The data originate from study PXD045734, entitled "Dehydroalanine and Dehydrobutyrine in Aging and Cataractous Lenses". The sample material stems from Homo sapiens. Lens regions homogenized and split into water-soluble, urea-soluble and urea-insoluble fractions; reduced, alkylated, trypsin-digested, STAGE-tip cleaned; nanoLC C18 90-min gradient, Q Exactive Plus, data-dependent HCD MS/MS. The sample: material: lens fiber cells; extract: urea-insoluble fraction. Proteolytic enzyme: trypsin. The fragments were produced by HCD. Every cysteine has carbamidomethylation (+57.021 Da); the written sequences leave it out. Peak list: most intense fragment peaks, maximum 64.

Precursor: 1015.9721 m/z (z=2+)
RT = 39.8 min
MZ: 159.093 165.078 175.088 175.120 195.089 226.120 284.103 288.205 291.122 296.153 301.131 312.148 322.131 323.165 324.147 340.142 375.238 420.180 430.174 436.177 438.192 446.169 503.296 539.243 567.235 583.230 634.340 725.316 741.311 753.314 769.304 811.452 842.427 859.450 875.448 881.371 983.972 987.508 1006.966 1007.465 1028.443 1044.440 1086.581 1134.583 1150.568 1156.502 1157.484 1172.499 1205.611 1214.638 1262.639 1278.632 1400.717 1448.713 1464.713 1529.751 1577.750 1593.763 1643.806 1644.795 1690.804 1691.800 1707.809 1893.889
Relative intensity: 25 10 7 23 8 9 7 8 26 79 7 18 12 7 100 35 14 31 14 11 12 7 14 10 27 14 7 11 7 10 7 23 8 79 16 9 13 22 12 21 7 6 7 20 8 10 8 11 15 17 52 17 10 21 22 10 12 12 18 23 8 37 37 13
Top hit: HWNEW[Oxidation]GAFQPQMQSLR
Estimated confidence: fairly high
Elemental formula: C91H127N27O25S | Error: +3.9 ppm | Share of listed intensity explained: 62% | Cleavages seen: 14 of 15 | Taxon: Homo sapiens | Order not shown by the fragments: P10-Q11
Fragment assignments: {"immonium W": 159.093, "y1": 175.120, "internal QP": 226.120, "y2": 288.205, "a2": 296.153, "internal WN": 301.131, "b2": 324.147, "y3": 375.238, "b3-H2O": 420.180, "internal WNE": 430.174, "b3": 438.192, "internal NEW[Oxidation]": 446.169, "y4": 503.296, "a4": 539.243, "b4": 567.235, "y5": 634.340, "a5": 741.311, "b5": 769.304, "y7-NH3": 842.427, "y7": 859.450, "y8": 987.508, "p-H2O 2+": 1006.966, "p-NH3 2+": 1007.465, "b8": 1044.440, "y9": 1134.583, "b9": 1172.499, "y10": 1205.611, "y11": 1262.639, "y12": 1464.713, "y13": 1593.763, "y14": 1707.809, "y15": 1893.889}